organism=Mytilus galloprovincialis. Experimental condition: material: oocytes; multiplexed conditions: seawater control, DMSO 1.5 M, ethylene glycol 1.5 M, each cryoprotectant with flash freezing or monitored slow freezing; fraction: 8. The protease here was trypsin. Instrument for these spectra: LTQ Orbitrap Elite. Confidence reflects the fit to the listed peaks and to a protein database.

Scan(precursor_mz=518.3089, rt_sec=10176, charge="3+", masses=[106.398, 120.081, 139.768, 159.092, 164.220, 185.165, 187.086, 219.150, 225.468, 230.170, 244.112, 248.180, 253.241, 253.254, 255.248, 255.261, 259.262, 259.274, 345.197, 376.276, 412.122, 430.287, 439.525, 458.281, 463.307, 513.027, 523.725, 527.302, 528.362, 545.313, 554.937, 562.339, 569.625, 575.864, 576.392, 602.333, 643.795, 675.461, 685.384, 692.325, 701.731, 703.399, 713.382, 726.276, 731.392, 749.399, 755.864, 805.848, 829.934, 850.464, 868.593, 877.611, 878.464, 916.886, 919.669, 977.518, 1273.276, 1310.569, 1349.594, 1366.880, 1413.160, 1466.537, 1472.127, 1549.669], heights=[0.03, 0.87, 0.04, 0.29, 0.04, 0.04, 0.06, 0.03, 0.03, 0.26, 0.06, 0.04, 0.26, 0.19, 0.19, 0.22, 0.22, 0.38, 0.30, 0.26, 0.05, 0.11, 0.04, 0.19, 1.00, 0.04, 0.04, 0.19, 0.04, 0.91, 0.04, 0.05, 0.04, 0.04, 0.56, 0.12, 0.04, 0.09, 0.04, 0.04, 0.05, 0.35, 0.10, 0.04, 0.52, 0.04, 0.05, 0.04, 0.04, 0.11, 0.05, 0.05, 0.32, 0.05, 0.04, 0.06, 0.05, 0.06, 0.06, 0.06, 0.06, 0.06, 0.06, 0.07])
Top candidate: [TMT6plex]-DLSWFVISK[TMT6plex] (99%)
PTMs: a TMT 6/10/11-plex tag on the N-terminus and a TMT 6/10/11-plex tag on K9
Elemental formula: C69[13C]8H119N13[15N]2O18
Precursor error: -1.2 ppm
Intensity explained: 65%
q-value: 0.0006
Protein match: Acyl-coenzyme A oxidase (MGAL_10B014494, A0A8B6F498)
Protein positions: 587-595
Species: Mytilus galloprovincialis
Neutral mass: 1551.905 Da
Order not fixed by the main ion series: none
Matched peaks: 120.081 imm(F); 159.092 imm(W); 230.170 whole tag; 345.197 b1; 376.276 y1; 430.287 a2; 458.281 b2; 463.307 y2; 527.302 b3-H2O; 545.313 b3; 576.392 y3; 675.461 y4; 703.399 a4; 713.382 b4-H2O; 731.392 b4; 850.464 a5; 878.464 b5